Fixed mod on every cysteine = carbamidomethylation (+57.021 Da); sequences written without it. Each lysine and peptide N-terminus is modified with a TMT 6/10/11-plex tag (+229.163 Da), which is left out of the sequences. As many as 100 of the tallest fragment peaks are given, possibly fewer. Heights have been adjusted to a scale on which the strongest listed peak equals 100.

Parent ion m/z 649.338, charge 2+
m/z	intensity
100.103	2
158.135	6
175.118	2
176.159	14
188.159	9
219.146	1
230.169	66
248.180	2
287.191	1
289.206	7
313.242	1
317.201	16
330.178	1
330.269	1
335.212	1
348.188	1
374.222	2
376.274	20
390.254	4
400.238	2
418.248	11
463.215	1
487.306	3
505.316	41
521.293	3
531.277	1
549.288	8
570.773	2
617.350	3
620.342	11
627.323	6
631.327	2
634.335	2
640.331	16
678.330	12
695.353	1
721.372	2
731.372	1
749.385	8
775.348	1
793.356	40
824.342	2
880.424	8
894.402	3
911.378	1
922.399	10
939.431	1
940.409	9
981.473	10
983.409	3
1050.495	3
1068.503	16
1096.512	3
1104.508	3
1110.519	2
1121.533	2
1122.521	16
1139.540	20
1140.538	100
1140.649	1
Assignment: STMEDEK [high]
Formula: C48[13C]8H94N10[15N]2O20S
Monoisotopic mass: 1296.6637 Da
Backbone bonds with an ion: 6 of 6
Protein match: Heat shock protein 70 (NEMVEDRAFT_v1g195315, A7T144)
Location: 552-558
Species: Nematostella vectensis
Order not shown by the fragments: none
Labelled peaks: 376.274: y1, 505.316: y2, 620.342: y3, 749.385: y4, 880.424: y5, 981.473: y6, 317.201: b1, 418.248: b2, 549.288: b3, 678.330: b4, 793.356: b5, 922.399: b6, 487.306: y2-H2O, 731.372: y4-H2O, 400.238: b2-H2O, 531.277: b3-H2O, 775.348: b5-H2O, 289.206: a1, 390.254: a2, 521.293: a3, 894.402: a6, 640.331: precursor-H2O 2+, 230.169: cleaved tag

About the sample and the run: The biological source of the sample is Nematostella vectensis. Experimental condition: material: decellularized mesoglea (extracellular matrix). Digestion: trypsin. Run on Q Exactive.